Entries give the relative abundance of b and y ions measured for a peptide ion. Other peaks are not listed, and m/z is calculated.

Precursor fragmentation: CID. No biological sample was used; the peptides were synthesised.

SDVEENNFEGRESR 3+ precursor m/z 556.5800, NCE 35
175.1190 (2) = y1;
203.0663 (5) = b2;
262.1510 (1) = y2;
274.1510 (2) = y4^2;
302.1347 (9) = b3;
302.6617 (9) = y5^2;
367.1830 (2) = y6^2;
391.1936 (1) = y3;
431.1772 (5) = b4;
440.7172 (3) = y7^2;
497.7387 (4) = y8^2;
547.2947 (8) = y4;
554.7601 (1) = y9^2;
560.2198 (1) = b5;
604.3162 (1) = y5;
619.2814 (52) = y10^2;
639.2733 (1) = b11^2;
683.8027 (100) = y11^2;
703.7946 (1) = b12^2;
733.3369 (45) = y12^2;
733.3588 (45) = y6;
747.3106 (1) = b13^2;
788.3057 (1) = b7;
790.8504 (3) = y13^2;
880.4272 (1) = y7;
935.3741 (1) = b8;
1064.4167 (1) = b9;
1121.4382 (1) = b10

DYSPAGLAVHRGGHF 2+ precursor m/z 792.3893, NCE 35
279.0975 (2) = b2;
303.1452 (3) = y2;
360.1666 (1) = y3;
366.1296 (2) = b3;
405.2119 (1) = y7^2;
417.1881 (5) = y4;
440.7305 (1) = y8^2;
463.1823 (1) = b4;
497.2725 (2) = y9^2;
506.2484 (1) = b10^2;
525.7832 (4) = y10^2;
534.2195 (2) = b5;
561.3018 (3) = y11^2;
573.2892 (16) = y5;
584.2989 (1) = b11^2;
591.2409 (3) = b6;
609.8282 (75) = y12^2;
612.8096 (1) = b12^2;
641.3204 (1) = b13^2;
653.3442 (33) = y13^2;
704.3250 (5) = b7;
709.8499 (79) = b14^2;
710.3481 (79) = y6;
734.8759 (100) = y14^2;
775.3621 (14) = b8;
809.4165 (20) = y7;
874.4305 (4) = b9;
880.4537 (32) = y8;
993.5377 (7) = y9;
1011.4894 (9) = b10;
1050.5592 (11) = y10;
1121.5963 (4) = y11;
1167.5906 (7) = b11;
1218.6490 (10) = y12;
1224.6119 (1) = b12;
1281.6334 (6) = b13;
1305.6810 (1) = y13;
1418.6924 (1) = b14;
1468.7444 (1) = y14

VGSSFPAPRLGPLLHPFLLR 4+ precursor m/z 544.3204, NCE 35
157.0972 (5) = b2;
175.1190 (2) = y1;
201.1472 (1) = y3^2;
244.1292 (5) = b3;
261.4939 (1) = y6^3;
274.6814 (2) = y4^2;
288.2030 (1) = y2;
299.1886 (2) = y7^3;
323.2078 (28) = y5^2;
331.1612 (4) = b4;
369.2342 (1) = y9^3;
388.2414 (1) = y10^3;
391.7372 (6) = y6^2;
401.2871 (4) = y3;
448.2793 (1) = y7^2;
450.2403 (17) = b9^2;
477.9698 (19) = y12^3;
478.2296 (19) = b5;
504.8213 (43) = y8^2;
510.6244 (16) = b15^3;
533.9997 (19) = y14^3;
548.3555 (2) = y4;
553.3477 (2) = y9^2;
575.2824 (1) = b6;
581.8584 (1) = y10^2;
583.8195 (1) = b12^2;
591.9982 (1) = b17^3;
615.3734 (41) = y16^3;
629.6928 (3) = b18^3;
638.4005 (37) = y11^2;
644.3841 (83) = y17^3;
645.4083 (54) = y5;
646.3195 (15) = b7;
667.3875 (12) = b19^3;
692.4019 (100) = y19^3;
696.9036 (2) = b14^2;
716.4510 (8) = y12^2;
743.3723 (2) = b8;
765.4330 (6) = b15^2;
782.4672 (2) = y6;
800.4959 (2) = y14^2;
849.0223 (17) = y15^2;
887.4936 (1) = b17^2;
895.5512 (1) = y7;
899.4734 (1) = b9;
966.0725 (1) = y17^2;
1000.5776 (1) = b19^2;
1009.5886 (1) = y18^2;
1275.7936 (1) = y11

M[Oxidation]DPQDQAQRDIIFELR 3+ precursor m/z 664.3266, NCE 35
209.1264 (1) = y3^2;
263.0696 (5) = b2;
282.6606 (1) = y4^2;
288.2030 (4) = y2;
339.2027 (1) = y5^2;
360.1224 (1) = b3;
417.2456 (2) = y3;
453.2582 (1) = y7^2;
488.1810 (1) = b4;
531.3087 (5) = y8^2;
543.7353 (3) = b9^2;
564.3140 (15) = y4;
601.2488 (13) = b10^2;
603.2079 (9) = b5;
630.8566 (9) = y10^2;
657.7908 (11) = b11^2;
677.3981 (16) = y5;
694.8859 (15) = y11^2;
714.3328 (8) = b12^2;
731.2665 (3) = b6;
752.3994 (5) = y12^2;
787.8670 (4) = b13^2;
790.4822 (3) = y6;
802.3036 (2) = b7;
816.4286 (4) = y13^2;
852.3883 (3) = b14^2;
864.9550 (100) = y14^2;
905.5091 (3) = y7;
908.9304 (2) = b15^2;
922.4685 (5) = y15^2;
930.3622 (2) = b8;
1086.4633 (1) = b9;
1189.6688 (1) = y9;
1314.5743 (1) = b11

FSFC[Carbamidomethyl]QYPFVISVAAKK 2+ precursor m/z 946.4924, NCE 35
275.2078 (1) = y2;
346.2449 (1) = y3;
382.1761 (1) = b3;
408.2711 (1) = y8^2;
417.2820 (4) = y4;
516.3504 (2) = y5;
530.3317 (1) = y10^2;
542.2068 (2) = b4;
603.3824 (10) = y6;
670.2654 (4) = b5;
716.4665 (9) = y7;
755.9080 (15) = y13^2;
815.5349 (13) = y8;
829.4421 (19) = y14^2;
833.3287 (11) = b6;
872.9582 (6) = y15^2;
873.4396 (4) = b15^2;
930.3815 (3) = b7;
962.6033 (4) = y9;
1059.6561 (100) = y10;
1077.4498 (2) = b8;
1176.5183 (6) = b9;
1222.7194 (38) = y11;
1289.6023 (6) = b10;
1350.7780 (13) = y12;
1376.6344 (2) = b11;
1475.7028 (2) = b12;
1510.8086 (3) = y13;
1546.7399 (2) = b13;
1617.7770 (2) = b14;
1657.8771 (1) = y14;
1744.9091 (1) = y15;
1745.8719 (1) = b15